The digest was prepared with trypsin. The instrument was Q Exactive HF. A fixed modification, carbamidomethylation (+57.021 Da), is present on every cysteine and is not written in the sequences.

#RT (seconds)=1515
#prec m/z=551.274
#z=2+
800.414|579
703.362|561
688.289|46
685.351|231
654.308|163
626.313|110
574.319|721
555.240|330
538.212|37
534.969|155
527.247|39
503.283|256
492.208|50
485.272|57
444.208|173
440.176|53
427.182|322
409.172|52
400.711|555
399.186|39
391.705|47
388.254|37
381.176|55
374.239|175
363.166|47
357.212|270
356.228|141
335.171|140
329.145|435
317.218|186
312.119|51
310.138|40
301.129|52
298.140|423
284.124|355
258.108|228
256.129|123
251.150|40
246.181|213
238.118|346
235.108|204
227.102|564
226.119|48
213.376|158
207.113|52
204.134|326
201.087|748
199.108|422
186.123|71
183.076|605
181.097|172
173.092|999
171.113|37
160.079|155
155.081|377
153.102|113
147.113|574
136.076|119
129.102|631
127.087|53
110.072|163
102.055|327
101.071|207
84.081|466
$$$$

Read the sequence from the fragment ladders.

Taking the precursor at m/z 551.274 with its charge of 2+, we get a neutral mass of 1100.533 Da.

Here is the y series, read from the C-terminus and starting from water plus a proton (19.018):
y1 147.113: +128.095 = K
y2 246.181: +99.068 = V
y3 374.239: +128.058 = Q
y4 503.283: +129.044 = E
y5 574.319: +71.036 = A
y6 703.362: +129.043 = E
y7 800.414: +97.052 = P
Whole peptide (MH+) minus the last y ion: 301.13 = a stretch that the mass alone does not identify

b ions read from the N-terminal end; the starting point is a proton (1.007):
b2 201.087: +200.080 = a gap, perhaps A + E
b4 399.186: +198.099 = a gap, perhaps P + T

Given the precursor mass, the b ion at 201.087 and the y ion at 800.414 break bonds that are 101.05 apart: T

So far the sequence reads [gap 200.080]TPEAEQVK, with masses in place of the unread parts.

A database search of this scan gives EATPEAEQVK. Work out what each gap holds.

The gap of 200.080 is EA, calculated 200.080.
Calculated mass 1100.535 Da; observed 1100.533 Da.

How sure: firm, 99%
Assignments:
K-17 immonium	84.08
Q immonium	101.07
a1	102.06
y1-18	129.10
y1	147.11
internal TP-28	171.11
a2	173.09
internal TP-18	181.10
b2-18	183.08
internal TP	199.11
b2	201.09
internal PE	227.10
y2	246.18
internal EQ	258.11
b3-18	284.12
internal PEA	298.14
internal AEQ	329.15
y3-18	356.23
y3-17	357.21
y3	374.24
b4-18	381.18
y7-18(2+)	391.71
b4	399.19
y7(2+)	400.71
internal PEAE	427.18
y4-18	485.27
y4	503.28
internal PEAEQ	555.24
y5	574.32
internal PEAEQV	654.31
y6-18	685.35
y6	703.36
y7	800.41